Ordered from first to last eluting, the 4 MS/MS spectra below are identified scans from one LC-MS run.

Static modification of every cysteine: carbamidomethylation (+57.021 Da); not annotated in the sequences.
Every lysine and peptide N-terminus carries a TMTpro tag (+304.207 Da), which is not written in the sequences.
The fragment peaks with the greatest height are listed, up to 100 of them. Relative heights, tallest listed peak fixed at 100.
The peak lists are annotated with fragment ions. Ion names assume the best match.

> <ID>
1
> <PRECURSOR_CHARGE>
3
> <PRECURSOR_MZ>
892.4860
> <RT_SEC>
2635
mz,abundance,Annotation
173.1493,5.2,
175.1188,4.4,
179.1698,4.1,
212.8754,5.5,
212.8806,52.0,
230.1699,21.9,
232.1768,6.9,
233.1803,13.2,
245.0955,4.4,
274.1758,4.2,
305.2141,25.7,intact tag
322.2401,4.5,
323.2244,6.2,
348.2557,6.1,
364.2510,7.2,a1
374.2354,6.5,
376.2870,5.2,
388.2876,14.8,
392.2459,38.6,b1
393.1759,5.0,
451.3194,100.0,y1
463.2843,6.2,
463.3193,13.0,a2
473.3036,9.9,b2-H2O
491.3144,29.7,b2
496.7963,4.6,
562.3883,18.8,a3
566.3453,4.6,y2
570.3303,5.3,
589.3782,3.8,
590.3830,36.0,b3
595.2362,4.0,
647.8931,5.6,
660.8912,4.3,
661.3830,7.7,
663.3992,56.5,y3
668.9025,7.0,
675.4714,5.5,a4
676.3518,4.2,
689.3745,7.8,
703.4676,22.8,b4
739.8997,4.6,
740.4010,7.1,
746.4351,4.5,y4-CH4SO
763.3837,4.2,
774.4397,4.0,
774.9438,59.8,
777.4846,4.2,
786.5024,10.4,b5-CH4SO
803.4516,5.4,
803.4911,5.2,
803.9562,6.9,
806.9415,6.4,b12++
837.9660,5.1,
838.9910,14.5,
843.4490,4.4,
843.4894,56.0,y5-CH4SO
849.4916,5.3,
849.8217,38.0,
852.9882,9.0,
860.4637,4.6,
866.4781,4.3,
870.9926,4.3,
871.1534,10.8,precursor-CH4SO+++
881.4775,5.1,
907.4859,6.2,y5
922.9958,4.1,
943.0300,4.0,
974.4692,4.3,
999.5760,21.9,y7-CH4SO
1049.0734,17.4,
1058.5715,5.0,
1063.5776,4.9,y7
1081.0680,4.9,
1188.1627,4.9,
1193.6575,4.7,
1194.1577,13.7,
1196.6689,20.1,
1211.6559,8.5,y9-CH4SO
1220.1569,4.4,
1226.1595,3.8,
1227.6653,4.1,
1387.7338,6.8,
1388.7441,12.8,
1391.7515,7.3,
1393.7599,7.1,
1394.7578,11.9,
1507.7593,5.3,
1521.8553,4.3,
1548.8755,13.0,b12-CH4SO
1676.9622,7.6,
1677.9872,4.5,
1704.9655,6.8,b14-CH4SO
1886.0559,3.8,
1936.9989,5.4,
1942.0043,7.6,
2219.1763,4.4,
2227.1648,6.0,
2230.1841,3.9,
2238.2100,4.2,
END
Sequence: SVVLM[+15.9949]SHLGRPDGVPM[+15.9949]PDK - 99%
Precursor mass error: -2.6 ppm; Bond coverage: 9 of 18

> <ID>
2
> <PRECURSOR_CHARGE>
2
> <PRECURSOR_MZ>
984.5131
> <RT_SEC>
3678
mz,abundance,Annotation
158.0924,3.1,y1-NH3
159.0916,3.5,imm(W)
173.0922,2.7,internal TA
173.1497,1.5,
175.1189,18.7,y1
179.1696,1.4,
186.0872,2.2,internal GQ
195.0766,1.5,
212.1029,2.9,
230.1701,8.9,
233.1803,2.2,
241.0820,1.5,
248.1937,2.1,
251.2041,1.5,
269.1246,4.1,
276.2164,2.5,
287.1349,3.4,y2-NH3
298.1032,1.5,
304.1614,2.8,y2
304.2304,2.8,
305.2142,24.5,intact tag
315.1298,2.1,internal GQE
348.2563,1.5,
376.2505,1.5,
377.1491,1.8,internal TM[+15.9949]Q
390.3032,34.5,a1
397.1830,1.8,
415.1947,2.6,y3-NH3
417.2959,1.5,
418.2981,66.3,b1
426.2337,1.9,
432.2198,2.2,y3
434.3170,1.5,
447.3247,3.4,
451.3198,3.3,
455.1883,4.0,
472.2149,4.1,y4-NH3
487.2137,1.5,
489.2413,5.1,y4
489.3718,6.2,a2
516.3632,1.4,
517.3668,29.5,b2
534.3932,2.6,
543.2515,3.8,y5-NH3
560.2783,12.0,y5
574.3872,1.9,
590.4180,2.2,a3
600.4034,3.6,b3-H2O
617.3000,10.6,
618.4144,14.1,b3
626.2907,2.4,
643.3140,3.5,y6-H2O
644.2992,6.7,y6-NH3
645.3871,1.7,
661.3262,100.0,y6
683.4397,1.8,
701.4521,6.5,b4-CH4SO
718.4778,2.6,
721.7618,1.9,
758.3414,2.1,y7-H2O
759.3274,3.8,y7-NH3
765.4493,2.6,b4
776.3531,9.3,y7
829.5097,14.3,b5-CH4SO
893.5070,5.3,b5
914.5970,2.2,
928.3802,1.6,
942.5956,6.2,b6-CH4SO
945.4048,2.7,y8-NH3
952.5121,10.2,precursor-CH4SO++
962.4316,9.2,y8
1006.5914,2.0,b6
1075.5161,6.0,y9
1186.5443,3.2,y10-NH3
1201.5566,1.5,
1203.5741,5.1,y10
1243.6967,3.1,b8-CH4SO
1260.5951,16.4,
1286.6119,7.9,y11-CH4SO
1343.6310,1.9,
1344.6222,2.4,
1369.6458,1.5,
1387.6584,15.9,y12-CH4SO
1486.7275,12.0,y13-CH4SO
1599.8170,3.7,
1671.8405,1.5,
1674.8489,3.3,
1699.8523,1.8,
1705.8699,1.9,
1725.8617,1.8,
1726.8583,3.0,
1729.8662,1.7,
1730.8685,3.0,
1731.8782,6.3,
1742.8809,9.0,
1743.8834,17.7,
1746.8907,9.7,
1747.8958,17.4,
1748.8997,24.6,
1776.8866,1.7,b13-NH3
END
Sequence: LVTM[+15.9949]QIWDTAGQER - 99%
Precursor mass error: +0.5 ppm; Bond coverage: 13 of 13

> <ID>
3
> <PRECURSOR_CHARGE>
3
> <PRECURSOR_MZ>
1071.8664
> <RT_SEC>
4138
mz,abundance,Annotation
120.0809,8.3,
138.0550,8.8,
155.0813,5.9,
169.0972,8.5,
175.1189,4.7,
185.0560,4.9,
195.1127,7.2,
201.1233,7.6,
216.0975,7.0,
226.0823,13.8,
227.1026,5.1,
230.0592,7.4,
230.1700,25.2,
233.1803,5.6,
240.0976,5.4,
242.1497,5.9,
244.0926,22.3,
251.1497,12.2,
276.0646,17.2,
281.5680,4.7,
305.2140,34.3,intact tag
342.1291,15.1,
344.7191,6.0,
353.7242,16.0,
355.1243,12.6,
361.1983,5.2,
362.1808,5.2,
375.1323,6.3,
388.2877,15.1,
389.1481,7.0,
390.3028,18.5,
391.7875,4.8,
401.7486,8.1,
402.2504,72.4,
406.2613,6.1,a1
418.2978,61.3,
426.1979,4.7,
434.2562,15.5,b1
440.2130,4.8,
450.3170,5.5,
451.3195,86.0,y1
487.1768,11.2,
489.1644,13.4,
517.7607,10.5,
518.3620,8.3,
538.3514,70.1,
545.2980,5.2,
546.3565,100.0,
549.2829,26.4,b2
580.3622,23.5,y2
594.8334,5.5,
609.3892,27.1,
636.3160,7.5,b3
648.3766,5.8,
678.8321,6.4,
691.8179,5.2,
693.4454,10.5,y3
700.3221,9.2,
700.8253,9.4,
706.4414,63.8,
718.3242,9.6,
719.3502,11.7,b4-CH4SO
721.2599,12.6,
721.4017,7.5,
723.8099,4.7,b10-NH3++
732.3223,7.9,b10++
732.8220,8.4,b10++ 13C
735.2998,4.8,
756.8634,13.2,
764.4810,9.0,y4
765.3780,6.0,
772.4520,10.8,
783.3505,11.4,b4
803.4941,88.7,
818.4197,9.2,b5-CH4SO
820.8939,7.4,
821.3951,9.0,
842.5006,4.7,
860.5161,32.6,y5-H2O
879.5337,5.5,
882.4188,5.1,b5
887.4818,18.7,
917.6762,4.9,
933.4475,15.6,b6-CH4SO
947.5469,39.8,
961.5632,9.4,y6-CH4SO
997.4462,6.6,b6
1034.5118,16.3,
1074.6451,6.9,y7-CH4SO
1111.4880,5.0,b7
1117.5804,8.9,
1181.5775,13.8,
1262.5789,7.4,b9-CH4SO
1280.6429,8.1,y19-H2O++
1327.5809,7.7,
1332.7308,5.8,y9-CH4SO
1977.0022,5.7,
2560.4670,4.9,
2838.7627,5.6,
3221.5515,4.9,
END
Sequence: EDSM[+15.9949]VDNSQHLQIEELM[+15.9949]NALEK - 99%
Precursor mass error: -1.6 ppm; Bond coverage: 12 of 21

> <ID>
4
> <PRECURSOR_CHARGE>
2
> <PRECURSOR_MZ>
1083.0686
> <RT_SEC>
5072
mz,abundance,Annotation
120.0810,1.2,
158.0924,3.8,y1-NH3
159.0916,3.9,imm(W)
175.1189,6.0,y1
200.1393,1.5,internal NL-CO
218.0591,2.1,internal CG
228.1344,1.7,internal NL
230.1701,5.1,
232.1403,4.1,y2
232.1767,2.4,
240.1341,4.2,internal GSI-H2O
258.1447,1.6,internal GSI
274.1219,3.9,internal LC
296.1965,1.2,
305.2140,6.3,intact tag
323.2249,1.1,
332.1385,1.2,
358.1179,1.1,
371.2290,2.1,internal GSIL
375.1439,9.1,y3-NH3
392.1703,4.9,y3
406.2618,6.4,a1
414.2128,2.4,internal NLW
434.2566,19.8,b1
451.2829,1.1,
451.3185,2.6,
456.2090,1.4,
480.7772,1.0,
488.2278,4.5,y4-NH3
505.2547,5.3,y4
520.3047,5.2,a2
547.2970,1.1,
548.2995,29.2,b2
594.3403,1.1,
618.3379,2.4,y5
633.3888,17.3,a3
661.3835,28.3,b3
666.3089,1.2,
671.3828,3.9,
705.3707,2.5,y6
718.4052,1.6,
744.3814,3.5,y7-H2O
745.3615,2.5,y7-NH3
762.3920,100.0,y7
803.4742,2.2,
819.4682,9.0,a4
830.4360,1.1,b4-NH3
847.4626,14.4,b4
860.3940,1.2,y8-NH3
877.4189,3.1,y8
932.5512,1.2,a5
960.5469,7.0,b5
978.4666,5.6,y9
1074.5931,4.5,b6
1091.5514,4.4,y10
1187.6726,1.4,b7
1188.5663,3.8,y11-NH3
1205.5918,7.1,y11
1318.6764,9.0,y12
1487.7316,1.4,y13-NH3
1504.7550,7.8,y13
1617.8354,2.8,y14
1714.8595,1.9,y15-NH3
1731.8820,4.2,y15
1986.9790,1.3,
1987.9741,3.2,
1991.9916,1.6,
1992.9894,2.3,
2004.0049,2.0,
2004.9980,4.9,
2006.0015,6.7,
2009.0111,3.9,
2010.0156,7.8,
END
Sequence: ENLWLNLTDGSILCGR - 99%
Precursor mass error: -2.1 ppm; Bond coverage: 15 of 15

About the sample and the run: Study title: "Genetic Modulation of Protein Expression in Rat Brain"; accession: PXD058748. The material is from Rattus norvegicus. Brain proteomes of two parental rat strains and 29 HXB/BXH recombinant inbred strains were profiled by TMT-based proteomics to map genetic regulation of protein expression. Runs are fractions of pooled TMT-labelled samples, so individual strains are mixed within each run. Experimental condition: material: whole brain. Protease: trypsin. Mass spectrometer Orbitrap Fusion, fragmentation HCD.